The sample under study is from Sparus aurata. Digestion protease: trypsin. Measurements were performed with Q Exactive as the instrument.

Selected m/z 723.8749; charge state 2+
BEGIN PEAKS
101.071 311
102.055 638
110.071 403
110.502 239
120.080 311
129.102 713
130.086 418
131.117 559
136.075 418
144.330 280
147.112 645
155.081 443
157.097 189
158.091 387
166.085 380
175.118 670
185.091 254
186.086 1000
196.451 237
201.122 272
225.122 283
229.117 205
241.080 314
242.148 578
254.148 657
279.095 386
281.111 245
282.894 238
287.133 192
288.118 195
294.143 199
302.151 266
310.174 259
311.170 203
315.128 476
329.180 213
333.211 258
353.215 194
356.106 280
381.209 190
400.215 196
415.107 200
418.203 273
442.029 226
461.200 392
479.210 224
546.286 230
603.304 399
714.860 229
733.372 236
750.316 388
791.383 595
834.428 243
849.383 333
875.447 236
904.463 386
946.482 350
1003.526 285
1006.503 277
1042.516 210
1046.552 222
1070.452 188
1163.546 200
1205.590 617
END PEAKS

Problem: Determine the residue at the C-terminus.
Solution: Lysine, written K.

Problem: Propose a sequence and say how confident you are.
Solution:
  LQSDVLSTGPTSNK, probability 99%

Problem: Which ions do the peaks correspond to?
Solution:
mz,ion
101.071,Imm-Q
129.102,y1-H2O
130.086,y1-NH3
147.112,y1
225.122,b2-NH3
242.148,b2
311.170,b3-H2O
329.180,b3
546.286,y5
603.304,y6
714.860,parent-H2O 2+
791.383,y8
904.463,y9
1003.526,y10
1205.590,y12

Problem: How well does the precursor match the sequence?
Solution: We calculate m/z 723.8754, so the error is -0.6 ppm.

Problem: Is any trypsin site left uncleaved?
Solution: There are none.